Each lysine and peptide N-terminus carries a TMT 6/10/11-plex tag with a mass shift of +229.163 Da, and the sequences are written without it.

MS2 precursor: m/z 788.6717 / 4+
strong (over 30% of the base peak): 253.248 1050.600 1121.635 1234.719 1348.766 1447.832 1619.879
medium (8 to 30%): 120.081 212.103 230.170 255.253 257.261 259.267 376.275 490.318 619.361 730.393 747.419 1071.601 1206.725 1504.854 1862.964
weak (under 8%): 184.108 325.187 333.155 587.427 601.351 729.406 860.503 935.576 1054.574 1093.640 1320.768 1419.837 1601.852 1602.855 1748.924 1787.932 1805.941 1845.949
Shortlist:
#1 KYGQDAINVGDEGGFAPNIQENK - 0.99
Modified residues: only the fixed ones | Molecular formula: C130[13C]12H222N33[15N]3O44 | Calculated mass: 3150.6554 Da | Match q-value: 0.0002 | From protein: phosphopyruvate hydratase (KIW84_031434, A0A9D4XT24) | Protein positions: 204-226 | Protein's organism: Pisum sativum | Measured neutral mass: 3150.658 Da
Peak assignments:
120.081  imm F
184.108  PN-CO internal
212.103  PN internal
230.170  whole tag
325.187  PNI internal
333.155  GGFA internal
376.275  y1
490.318  y2
587.427  b1
601.351  y3-H2O
619.361  y3
729.406  y4-H2O
730.393  y4-NH3
747.419  y4
860.503  y5
935.576  b4
1050.600  b5
1054.574  y7-NH3
1071.601  y7
1093.640  a6
1121.635  b6
1206.725  a7
1234.719  b7
1320.768  a8
1348.766  b8
1419.837  a9
1447.832  b9
1504.854  b10
1602.855  b11-NH3
1619.879  b11
1748.924  b12
1787.932  b13-H2O
1805.941  b13
1845.949  b14-NH3
1862.964  b14

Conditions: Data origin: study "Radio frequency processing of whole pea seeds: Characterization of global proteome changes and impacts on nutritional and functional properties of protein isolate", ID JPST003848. The sample comes from Lathyrus oleraceus subsp. oleraceus. Experimental condition: material: seed protein isolate. Peptides were produced with trypsin as the protease. Instrument used: Q Exactive.